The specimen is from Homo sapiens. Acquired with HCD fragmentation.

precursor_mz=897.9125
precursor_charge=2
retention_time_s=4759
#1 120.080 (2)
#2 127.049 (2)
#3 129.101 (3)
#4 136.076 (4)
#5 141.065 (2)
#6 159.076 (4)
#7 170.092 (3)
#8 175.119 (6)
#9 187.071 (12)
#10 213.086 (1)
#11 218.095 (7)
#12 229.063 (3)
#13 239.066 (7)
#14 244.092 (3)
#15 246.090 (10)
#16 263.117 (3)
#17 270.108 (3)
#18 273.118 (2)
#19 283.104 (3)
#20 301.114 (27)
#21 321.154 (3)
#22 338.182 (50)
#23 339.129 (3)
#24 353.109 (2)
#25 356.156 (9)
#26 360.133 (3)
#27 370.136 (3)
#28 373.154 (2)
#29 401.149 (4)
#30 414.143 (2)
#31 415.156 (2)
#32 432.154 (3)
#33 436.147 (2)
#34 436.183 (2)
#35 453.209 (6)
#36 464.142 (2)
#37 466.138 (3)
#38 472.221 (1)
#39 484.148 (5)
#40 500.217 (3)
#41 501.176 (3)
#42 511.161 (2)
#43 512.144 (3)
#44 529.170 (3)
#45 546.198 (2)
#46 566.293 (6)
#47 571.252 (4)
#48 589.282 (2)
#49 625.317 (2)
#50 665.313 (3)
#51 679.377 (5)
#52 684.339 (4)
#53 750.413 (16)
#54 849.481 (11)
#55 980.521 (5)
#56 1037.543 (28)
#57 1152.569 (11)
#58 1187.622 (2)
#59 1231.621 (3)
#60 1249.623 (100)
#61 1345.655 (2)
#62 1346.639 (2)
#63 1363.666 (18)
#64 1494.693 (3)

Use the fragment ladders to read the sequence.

A neutral mass of 1793.810 Da follows from the precursor at m/z 897.9125 with charge 2+.

y series, reading in from the C-terminus, initial value water plus a proton (19.018):
y1 175.119: +156.101 = R
y2 338.182: +163.063 = Y
y3 453.209: +115.027 = D
y4 566.293: +113.084 = L/I
y5 679.377: +113.084 = L/I
y6 750.413: +71.036 = A
y7 849.481: +99.068 = V
y8 980.521: +131.040 = M
y9 1037.543: +57.022 = G
y10 1152.569: +115.026 = D
y11 1249.623: +97.054 = P
y12 1363.666: +114.043 = N
y13 1494.693: +131.027 = M
Beyond the last y ion, up to the whole peptide (MH+): 300.12 = a gap consistent with H + Y, or N + W

Reading from the N-terminal end, the b series starts at a proton (1.007):
b(n) 187.071: +186.064 = a gap consistent with W, or A + D, or E + G
b(n) 301.114: +114.043 = N
b(n) 432.154: +131.040 = M
b(n) 546.198: +114.044 = N

That gives (186.064 Da)NMNPDGMVALLDYR; these steps do not settle the rest. Read L as L or I.

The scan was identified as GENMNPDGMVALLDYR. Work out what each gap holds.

Gap 186.064 -> GE (186.064)
Peptide mass: 1793.808 Da (calculated).

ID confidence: 0.99
Assigned peaks: 136.08 Y immonium; 159.08 a2; 175.12 y1; 187.07 b2; 213.09 internal-PD; 218.10 internal-NM-CO; 244.09 internal-EN; 246.09 internal-NM; 270.11 internal-PDG; 273.12 a3; 283.10 b3-H2O; 301.11 b3; 321.15 y2-NH3; 338.18 y2; 360.13 internal-NMN; 401.15 internal-PDGM; 414.14 b4-H2O; 432.15 b4; 436.18 y3-NH3; 453.21 y3; 500.22 internal-PDGMV; 529.17 b5-NH3; 546.20 b5; 566.29 y4; 571.25 internal-PDGMVA; 625.32 y11++; 679.38 y5; 750.41 y6; 849.48 y7; 980.52 y8; 1037.54 y9; 1152.57 y10; 1231.62 y11-H2O; 1249.62 y11; 1345.66 y12-H2O; 1346.64 y12-NH3; 1363.67 y12; 1494.69 y13